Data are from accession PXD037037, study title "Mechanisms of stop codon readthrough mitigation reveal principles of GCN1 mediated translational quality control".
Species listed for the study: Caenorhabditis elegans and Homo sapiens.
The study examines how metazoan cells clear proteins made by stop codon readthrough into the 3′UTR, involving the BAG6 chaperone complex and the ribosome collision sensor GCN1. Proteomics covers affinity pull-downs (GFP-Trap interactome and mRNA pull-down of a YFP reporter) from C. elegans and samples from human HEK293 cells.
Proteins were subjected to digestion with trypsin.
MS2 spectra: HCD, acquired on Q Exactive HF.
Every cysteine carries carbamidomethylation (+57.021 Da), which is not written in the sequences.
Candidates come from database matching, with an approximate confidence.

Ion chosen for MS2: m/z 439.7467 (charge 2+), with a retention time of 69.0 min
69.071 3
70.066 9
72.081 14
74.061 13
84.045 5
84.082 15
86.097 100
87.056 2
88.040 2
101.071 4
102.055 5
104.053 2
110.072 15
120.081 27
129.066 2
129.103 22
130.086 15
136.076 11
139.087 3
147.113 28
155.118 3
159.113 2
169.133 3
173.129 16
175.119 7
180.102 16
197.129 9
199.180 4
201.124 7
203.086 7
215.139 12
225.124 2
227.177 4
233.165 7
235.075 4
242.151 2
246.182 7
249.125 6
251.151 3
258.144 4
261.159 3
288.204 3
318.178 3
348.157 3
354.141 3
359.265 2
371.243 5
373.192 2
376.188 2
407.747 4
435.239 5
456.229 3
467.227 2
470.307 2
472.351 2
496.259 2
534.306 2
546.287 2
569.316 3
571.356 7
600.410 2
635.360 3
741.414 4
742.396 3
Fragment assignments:
147.113,y1
246.182,y2
359.265,y3
472.351,y4
600.410,y5
129.103,y1-H2O
130.086,y1-NH3
456.229,b4-CH4SO
569.316,b5-CH4SO
407.747,precursor-CH4SO^2
373.192,internal-MQL
72.081,immonium V
84.045,immonium Q-NH3
84.082,immonium K-NH3
86.097,immonium L/I
101.071,immonium Q
104.053,immonium M
Putative peptide: M[Oxidation]MQLIVK
Conf.: 0.70
Next best: MM[Oxidation]QLIVK, probability 0.30
Species: Caenorhabditis elegans
Observed mass: 877.479 Da